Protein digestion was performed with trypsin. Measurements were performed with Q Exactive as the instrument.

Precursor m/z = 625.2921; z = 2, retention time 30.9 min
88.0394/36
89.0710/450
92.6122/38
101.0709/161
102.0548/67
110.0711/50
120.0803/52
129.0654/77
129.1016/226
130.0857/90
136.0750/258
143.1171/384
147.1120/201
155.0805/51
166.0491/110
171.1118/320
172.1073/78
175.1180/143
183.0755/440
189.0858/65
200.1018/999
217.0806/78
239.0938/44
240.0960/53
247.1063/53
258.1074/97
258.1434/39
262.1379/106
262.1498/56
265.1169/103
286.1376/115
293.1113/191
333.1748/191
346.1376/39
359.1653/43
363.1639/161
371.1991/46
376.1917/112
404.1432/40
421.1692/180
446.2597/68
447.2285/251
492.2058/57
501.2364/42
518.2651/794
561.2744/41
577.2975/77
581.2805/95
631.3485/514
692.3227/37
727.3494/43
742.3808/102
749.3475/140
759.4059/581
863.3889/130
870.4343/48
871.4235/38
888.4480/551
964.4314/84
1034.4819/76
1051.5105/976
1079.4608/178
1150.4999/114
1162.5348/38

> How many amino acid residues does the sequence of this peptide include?
12 amino acid residues.

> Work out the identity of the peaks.
147.1120 = y1 +K | 262.1379 = y2 +D | 333.1748 = y3 +A | 446.2597 = y4 +I | 577.2975 = y5 +M | 692.3227 = y6 +D | 749.3475 = y7 +G | 863.3889 = y8 +N | 964.4314 = y9 +T | 1079.4608 = y10 +D | 1150.4999 = y11 +A | 171.1118 = b2 +VA | 286.1376 = b3 +D | 129.1016 = y1-H2O | 130.0857 = y1-NH3 | 143.1171 = a2 | 258.1434 = a3 | 88.0394 = imm. D

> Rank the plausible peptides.
VADTNGDMIADK (prob. 99%)
Likely interfering peptide: AQYEQIAANSR (2+), giving 175.1180 = y1 | 200.1018 = b2 | 262.1498 = y2 | 363.1639 = b3 | 376.1917 = y3 | 447.2285 = y4 | 492.2058 = b4 | 518.2651 = y5 | 631.3485 = y6 | 759.4059 = y7 | 888.4480 = y8 | 1051.5105 = y9